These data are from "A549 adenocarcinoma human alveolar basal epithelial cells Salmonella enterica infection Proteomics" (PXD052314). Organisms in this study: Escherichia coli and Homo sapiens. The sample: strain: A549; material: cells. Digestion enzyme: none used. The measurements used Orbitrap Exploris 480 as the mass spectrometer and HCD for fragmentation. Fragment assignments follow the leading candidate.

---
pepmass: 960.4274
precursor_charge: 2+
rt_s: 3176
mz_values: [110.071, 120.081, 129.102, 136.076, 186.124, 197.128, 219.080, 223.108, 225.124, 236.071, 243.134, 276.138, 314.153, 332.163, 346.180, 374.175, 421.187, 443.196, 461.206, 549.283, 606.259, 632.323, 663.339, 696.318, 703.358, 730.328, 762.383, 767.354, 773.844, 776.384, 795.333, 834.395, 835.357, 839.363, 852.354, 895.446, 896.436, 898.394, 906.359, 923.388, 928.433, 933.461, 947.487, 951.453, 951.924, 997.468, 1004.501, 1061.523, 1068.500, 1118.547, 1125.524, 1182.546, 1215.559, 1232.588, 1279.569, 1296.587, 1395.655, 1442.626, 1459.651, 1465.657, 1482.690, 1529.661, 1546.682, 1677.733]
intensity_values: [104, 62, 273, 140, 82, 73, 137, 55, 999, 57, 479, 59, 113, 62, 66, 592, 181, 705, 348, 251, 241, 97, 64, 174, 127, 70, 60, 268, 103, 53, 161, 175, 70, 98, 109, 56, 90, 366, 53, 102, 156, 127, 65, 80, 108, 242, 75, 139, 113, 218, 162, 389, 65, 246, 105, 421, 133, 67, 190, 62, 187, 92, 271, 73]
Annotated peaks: 136.08 -> Imm-Y, 186.12 -> KG internal, 219.08 -> MS internal, 225.12 -> b2-H2O+, 236.07 -> y2+, 243.13 -> b2+, 276.14 -> M[Oxidation]K internal, 314.15 -> IMS-H2O internal, 332.16 -> IMS internal, 346.18 -> a3+, 374.18 -> b3+, 421.19 -> y4+, 443.20 -> b4-H2O+, 461.21 -> b4+, 549.28 -> y5+, 606.26 -> b5-H2O+, 632.32 -> y6-CH4SO+, 696.32 -> y6+, 703.36 -> y7-CH4SO+, 730.33 -> y14++, 767.35 -> y7+, 773.84 -> y15++, 795.33 -> b7+, 834.40 -> y8-CH4SO+, 839.36 -> y16++, 852.35 -> b8+, 898.39 -> y8+, 906.36 -> b9-NH3+, 923.39 -> b9+, 928.43 -> parent-CH4SO++, 933.46 -> y9-CH4SO+, 951.92 -> parent-NH3++, 997.47 -> y9+, 1004.50 -> y10-CH4SO+, 1061.52 -> y11-CH4SO+, 1068.50 -> y10+, 1118.55 -> y12-CH4SO+, 1125.52 -> y11+, 1182.55 -> y12+, 1232.59 -> y13-CH4SO+, 1279.57 -> y13-NH3+, 1296.59 -> y13+, 1395.66 -> y14-CH4SO+, 1442.63 -> y14-NH3+, 1459.65 -> y14+, 1482.69 -> y15-CH4SO+, 1529.66 -> y15-NH3+, 1546.68 -> y15+, 1677.73 -> y16+
Interpretation: [Acetyl]-SIMSYNGGAVMAM[Oxidation]KGKNC - very high, 99%
PTMs: acetylation on the N-terminus and oxidation on M13; Calculated mass: 1918.8409 Da; Intensity explained: 89%; Taxon: Homo sapiens